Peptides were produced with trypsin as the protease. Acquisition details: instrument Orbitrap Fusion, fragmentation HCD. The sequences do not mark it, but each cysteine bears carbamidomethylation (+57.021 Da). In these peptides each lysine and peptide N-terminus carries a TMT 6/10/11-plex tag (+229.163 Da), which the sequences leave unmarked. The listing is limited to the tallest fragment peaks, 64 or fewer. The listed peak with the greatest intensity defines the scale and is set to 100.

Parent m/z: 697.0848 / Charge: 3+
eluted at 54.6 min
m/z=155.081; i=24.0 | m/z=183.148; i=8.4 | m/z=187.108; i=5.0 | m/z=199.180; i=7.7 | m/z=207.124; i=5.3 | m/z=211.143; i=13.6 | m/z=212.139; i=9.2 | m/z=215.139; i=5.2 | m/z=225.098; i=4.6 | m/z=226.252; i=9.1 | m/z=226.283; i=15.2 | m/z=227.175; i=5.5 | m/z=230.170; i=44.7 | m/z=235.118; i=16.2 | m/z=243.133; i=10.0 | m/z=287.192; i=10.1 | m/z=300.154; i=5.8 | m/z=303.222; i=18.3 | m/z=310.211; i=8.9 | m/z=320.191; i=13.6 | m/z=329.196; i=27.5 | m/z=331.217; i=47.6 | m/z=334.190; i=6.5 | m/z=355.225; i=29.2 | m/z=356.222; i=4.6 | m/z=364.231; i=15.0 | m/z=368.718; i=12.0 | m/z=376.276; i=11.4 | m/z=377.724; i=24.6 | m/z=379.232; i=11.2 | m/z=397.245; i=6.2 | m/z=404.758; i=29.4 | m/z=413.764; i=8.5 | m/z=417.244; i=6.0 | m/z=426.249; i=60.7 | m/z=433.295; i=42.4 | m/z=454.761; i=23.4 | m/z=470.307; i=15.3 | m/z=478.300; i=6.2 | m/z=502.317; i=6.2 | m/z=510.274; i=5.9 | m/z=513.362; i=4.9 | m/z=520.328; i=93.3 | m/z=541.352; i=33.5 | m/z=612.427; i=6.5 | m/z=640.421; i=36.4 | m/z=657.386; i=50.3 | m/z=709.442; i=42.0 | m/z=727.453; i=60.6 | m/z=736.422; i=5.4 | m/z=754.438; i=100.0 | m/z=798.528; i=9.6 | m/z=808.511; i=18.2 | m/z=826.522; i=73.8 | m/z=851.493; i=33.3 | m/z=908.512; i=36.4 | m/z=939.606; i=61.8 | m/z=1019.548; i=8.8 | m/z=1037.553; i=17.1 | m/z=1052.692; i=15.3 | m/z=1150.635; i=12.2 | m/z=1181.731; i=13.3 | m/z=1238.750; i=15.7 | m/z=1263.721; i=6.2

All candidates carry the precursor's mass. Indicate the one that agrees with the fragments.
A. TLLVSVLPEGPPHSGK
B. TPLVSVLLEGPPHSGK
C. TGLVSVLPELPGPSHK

B fits best. Per candidate, the matched b and y ions number 16 for A, 23 for B and 7 for C.

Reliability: 0.99
Marked peaks: int. GP 155.081, int. PL-CO 183.148, int. VS 187.108, int. LL-CO 199.180, int. PH-CO 207.124, int. PL 211.143, int. LE-CO 215.139, int. HS 225.098, int. LL 227.175, cleaved tag 230.170, int. PH 235.118, int. LE 243.133, int. LEG 300.154, a1 303.222, int. PLV 310.211, y4-H2O^2+ 320.191, y4^2+ 329.196, b1 331.217, y5-H2O^2+ 368.718, y1 376.276, y5^2+ 377.724, int. PLVS 397.245, y6-H2O^2+ 417.244, y6^2+ 426.249, y2 433.295, y7^2+ 454.761, y3-H2O 502.317, y8-H2O^2+ 510.274, a3 513.362, y3 520.328, b3 541.352, a4 612.427, b4 640.421, y4 657.386, b5-H2O 709.442, b5 727.453, y5-H2O 736.422, y5 754.438, a6 798.528, b6-H2O 808.511, b6 826.522, y6 851.493, y7 908.512, b7 939.606, y8-H2O 1019.548, y8 1037.553, b8 1052.692, y9 1150.635, b9 1181.731, b10 1238.750, y10 1263.721